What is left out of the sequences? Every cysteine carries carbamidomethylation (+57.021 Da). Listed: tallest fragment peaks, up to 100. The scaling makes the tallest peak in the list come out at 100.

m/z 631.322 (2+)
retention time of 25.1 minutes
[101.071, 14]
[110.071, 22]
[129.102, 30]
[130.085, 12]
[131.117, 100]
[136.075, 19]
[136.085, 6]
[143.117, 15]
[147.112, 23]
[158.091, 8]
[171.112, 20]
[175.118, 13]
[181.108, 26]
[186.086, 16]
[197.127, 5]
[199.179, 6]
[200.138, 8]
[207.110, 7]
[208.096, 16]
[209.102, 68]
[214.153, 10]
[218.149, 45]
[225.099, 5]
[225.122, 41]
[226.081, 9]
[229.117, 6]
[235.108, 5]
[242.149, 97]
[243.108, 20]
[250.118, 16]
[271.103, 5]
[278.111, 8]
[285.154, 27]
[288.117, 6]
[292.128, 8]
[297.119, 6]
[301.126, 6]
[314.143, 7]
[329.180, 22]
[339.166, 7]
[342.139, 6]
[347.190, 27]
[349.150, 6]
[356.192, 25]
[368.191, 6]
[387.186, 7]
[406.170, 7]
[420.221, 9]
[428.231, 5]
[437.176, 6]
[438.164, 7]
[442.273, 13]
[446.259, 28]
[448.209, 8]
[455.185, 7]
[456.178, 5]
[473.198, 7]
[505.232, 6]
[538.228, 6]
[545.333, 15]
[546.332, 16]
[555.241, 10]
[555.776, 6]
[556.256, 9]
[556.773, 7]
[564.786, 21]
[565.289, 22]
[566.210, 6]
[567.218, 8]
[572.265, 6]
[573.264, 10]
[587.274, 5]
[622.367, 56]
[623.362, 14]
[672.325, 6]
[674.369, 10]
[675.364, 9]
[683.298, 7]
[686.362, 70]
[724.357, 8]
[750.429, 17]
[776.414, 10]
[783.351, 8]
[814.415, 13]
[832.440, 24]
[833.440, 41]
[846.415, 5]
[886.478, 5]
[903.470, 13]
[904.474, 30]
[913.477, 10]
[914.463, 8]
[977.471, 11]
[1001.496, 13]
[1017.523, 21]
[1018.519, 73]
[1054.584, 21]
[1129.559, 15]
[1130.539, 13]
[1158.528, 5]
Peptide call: VANYQPM(+15.99)PVAR, fairly confident, 90%
Mods: oxidation on M7
Elemental formula: C55H88N16O16S
Monoisotopic mass: 1260.6285 Da
Share of listed intensity explained: 19%
Peak annotations:
686.362 y(6)
622.367 y(6)-CH4SO
285.154 b(3)
171.112 b(2)
136.075 immonium Y
143.117 a(2)
101.071 immonium Q
814.415 y(7)
442.273 y(4)
175.118 y(1)
977.471 y(8)
573.264 y(10)-NH3^2
913.477 y(8)-CH4SO
420.221 a(4)
158.091 y(1)-NH3
448.209 b(4)

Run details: Enzyme: trypsin. Instrument: Q Exactive HF-X.